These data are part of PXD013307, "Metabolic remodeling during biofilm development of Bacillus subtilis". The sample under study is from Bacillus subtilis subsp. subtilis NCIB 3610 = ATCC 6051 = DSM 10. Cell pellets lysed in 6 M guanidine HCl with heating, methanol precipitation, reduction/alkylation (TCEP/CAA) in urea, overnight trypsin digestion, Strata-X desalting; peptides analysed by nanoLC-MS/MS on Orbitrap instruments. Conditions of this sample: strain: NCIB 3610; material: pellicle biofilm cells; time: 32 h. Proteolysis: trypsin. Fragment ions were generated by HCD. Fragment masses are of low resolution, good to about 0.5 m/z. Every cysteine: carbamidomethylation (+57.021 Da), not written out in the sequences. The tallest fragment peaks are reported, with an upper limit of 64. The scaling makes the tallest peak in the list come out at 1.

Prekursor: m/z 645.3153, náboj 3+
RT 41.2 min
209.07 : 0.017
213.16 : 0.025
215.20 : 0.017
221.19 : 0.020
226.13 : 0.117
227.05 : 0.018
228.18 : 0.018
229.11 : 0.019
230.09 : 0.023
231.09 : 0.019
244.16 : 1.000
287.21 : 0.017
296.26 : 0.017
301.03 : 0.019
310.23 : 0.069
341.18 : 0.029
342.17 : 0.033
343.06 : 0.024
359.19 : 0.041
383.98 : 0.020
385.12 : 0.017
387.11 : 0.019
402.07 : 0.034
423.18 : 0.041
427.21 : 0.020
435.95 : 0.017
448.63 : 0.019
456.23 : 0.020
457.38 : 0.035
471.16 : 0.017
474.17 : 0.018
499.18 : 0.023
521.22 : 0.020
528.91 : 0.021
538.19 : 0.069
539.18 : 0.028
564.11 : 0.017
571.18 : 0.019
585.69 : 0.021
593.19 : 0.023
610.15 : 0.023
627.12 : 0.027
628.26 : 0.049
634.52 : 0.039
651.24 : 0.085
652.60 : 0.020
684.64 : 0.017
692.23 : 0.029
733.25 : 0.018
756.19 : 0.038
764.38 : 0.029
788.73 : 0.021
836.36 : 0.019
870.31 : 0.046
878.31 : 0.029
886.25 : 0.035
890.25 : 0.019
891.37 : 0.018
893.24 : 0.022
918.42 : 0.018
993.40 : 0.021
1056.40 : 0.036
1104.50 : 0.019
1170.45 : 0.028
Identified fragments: 310.23 y2 +YK, 423.18 y3 +L, 538.19 y4 +D, 651.24 y5 +I, 764.38 y6 +L, 878.31 y7 +N, 993.40 y8 +D, 870.31 b7, 1056.40 b9 +AD, 1170.45 b10 +N, 585.69 b10²⁺, 539.18 y4 M+1
Interpretation: YGYRTDNADNLIDLYK [99%]
Mods: none | Molecular formula: C86H128N22O29 | Theoretical neutral mass: 1932.9218 Da | Error: +1.2 ppm | Intensity explained: 18% | Bonds covered: 8 of 15 | Source protein: Glutamyl-tRNA(Gln) amidotransferase subunit A (gatA, O06491) | Protein positions: 329-344 | Species: Bacillus subtilis | Observed mass: 1932.924 Da | Order not shown by the fragments: Y1-N7, Y15-K16